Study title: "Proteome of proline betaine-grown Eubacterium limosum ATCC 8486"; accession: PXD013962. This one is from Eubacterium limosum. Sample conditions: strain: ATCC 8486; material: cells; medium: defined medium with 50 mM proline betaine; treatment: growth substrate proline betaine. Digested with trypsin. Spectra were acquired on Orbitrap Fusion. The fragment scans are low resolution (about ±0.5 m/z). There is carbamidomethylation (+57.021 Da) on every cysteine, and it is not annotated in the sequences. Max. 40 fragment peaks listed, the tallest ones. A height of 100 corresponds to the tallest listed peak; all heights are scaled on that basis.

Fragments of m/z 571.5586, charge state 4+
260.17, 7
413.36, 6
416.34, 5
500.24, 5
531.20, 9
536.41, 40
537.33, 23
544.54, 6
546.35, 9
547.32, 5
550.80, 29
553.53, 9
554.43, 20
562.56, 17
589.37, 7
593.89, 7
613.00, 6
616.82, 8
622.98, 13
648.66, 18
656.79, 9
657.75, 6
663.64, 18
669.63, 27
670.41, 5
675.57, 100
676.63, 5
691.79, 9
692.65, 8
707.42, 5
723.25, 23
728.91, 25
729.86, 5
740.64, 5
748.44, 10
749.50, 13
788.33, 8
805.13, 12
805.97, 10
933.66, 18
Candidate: VCGTTGVILSAHTSLGTDPIRK
Match probability: 99%
PTMs: only the fixed ones
Theoretical neutral mass: 2282.2053 Da
Precursor mass error: +0.0 ppm
Bonds covered: 11 of 21
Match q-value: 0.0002
Protein: Acyl-CoA dehydrogenase (B2M23_01180, A0AAC9W1U1)
Residues: 79-100
Taxon: Eubacterium limosum
Precursor neutral mass: 2282.205 Da
Explained peaks:
- 416.34: y3
- 544.54: y10 2+
- 613.00: y11 2+
- 648.66: y12 2+
- 691.79: y13 2+
- 748.44: y14 2+
- 805.13: y15 2+
- 933.66: y18 2+
- 622.98: y18 3+
- 675.57: y20 3+
- 728.91: y21 3+
- 260.17: b2
- 788.33: b8
- 749.50: b15 2+